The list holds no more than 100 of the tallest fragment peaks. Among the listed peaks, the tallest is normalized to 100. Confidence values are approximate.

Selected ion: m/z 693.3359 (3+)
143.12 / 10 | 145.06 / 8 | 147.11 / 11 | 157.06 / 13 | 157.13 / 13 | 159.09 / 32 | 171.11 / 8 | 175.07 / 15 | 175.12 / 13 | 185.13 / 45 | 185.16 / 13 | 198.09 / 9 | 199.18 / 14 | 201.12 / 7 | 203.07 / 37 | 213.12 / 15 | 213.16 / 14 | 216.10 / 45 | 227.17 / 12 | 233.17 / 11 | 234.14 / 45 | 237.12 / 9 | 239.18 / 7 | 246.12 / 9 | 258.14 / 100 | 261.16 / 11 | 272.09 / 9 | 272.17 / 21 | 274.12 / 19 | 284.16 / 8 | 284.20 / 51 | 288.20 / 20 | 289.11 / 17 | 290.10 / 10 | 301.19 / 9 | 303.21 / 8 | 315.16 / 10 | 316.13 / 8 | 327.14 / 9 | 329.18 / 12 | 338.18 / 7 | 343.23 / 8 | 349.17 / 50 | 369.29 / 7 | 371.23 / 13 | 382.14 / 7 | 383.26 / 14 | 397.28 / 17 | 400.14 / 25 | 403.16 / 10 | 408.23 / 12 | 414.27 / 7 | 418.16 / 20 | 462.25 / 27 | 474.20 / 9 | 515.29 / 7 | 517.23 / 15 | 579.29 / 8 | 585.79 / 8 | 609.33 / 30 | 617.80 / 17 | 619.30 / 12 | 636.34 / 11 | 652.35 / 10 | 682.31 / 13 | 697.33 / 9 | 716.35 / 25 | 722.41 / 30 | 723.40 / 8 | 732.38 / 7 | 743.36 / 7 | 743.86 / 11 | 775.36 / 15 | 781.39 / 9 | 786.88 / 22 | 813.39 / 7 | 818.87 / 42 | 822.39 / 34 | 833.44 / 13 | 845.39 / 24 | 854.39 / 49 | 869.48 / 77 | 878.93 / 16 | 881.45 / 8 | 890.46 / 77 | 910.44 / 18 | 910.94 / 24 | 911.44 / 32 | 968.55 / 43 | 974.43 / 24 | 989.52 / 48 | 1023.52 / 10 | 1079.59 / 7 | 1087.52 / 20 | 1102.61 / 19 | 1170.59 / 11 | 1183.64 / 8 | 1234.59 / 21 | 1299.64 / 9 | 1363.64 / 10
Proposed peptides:
  SGLLASWEFLEEHM(+15.99)ERK, probability 0.99
Elemental formula: C92H140N24O29S; Theoretical neutral mass: 2076.9939 Da; Share of listed intensity explained: 39%; Cleavages seen: 14 of 16; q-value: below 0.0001; Protein match: Acetyl-CoA carboxylase 1 (ACC1, Q38970); Residues: 1096-1112; Organism: Arabidopsis thaliana; Neutral mass: 2076.986 Da
Peak assignments: y1 +K at 147.11; y2 +R at 303.21; y4 +M(+15.99)E at 579.29; y5 +H at 716.35; y6 +E at 845.39; y7 +E at 974.43; y8 +L at 1087.52; y9 +F at 1234.59; y9++ at 617.80; y10 +E at 1363.64; y10++ at 682.31; y11++ +W at 775.36; y12++ +S at 818.87; y13++ +A at 854.39; y14++ +L at 910.94; b2 +SG at 145.06; b3 +L at 258.14; b4 +L at 371.23; y4-CH4SO at 515.29; y5-CH4SO at 652.35; y6-CH4SO at 781.39; y7-CH4SO at 910.44; y8-CH4SO at 1023.52; y9-CH4SO at 1170.59; y9-CH4SO++ at 585.79; y10-CH4SO at 1299.64; y11-CH4SO++ at 743.36; y12-CH4SO++ at 786.88; y13-CH4SO++ at 822.39; y14-CH4SO++ at 878.93; a4 at 343.23; int(GLL) at 284.20; int(SWE) at 403.16; int(ASWE) at 474.20; imm. W at 159.09; y11-CH4SO++ isotope at 743.86; y14++ isotope at 911.44

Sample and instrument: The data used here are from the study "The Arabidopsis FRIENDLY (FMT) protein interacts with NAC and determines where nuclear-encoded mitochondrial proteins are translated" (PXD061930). Origin (species): Arabidopsis thaliana. Sample conditions: material: seedlings; time: 8 days growth, 6 h biotin labelling; medium: liquid medium; extract: streptavidin-purified biotinylated proteins, on-bead trypsin digest. The proteins had been digested by trypsin. The instrument used was Q Exactive Plus.